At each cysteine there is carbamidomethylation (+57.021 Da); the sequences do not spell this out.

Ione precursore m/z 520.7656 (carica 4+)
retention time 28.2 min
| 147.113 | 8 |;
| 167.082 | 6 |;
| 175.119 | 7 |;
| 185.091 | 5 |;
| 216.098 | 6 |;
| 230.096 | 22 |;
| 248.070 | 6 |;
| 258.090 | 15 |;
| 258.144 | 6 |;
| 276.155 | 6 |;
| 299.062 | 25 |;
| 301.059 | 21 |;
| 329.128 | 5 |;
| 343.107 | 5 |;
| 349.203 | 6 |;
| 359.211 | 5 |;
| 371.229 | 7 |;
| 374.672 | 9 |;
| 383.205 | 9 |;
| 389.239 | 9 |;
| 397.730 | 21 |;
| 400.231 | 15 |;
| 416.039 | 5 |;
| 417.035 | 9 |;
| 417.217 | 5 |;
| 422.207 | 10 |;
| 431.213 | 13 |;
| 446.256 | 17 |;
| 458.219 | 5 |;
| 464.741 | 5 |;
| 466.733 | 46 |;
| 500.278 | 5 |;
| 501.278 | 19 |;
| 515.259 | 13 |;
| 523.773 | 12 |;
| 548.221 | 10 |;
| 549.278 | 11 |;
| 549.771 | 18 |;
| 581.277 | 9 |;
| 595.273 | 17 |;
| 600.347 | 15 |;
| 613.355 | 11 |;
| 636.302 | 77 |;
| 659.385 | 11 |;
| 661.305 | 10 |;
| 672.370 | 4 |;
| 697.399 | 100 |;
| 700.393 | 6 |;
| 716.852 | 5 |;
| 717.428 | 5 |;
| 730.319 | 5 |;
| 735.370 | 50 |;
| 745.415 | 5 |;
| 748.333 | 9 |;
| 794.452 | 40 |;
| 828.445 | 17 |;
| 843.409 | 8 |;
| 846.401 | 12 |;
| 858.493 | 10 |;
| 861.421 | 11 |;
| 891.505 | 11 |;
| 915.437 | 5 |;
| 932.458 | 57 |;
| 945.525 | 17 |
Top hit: N(deam)SAHHISLAPCPPPVTPQR - 85%; alternatively something else - 15%
Monoisotopic mass: 2079.0320 Da
Precursor mass error: +0.6 ppm
Explained intensity: 55%
Bonds covered: 13 of 18
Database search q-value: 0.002
Organism: Mus musculus
Stretches of unproven order: N1-H5, P17-Q18
Peak annotations: {"175.119": "y1+", "230.096": "int PC-CO", "258.090": "int PC", "329.128": "int APC", "349.203": "y6++", "374.672": "b7++", "383.205": "y3-NH3+", "397.730": "y7++", "400.231": "y3+", "422.207": "b8-H2O++", "431.213": "b8++", "446.256": "y8++", "458.219": "b9-NH3++", "466.733": "b9++", "501.278": "y4+", "515.259": "b10++", "548.221": "b5+", "595.273": "b11++", "600.347": "y5+", "661.305": "b6+", "697.399": "y6+", "748.333": "b7+", "794.452": "y7+", "843.409": "b8-H2O+", "861.421": "b8+", "891.505": "y8+", "915.437": "b9-NH3+", "932.458": "b9+"}

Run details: The sample was taken from Mus musculus. Sample conditions: strain: B16F10; material: cells; genotype: stable expression of TurboID-MFN2; extract: streptavidin pull-down of biotinylated proteins. Proteolysis was carried out with trypsin. Fragmentation was carried out by HCD, with Q Exactive as the instrument.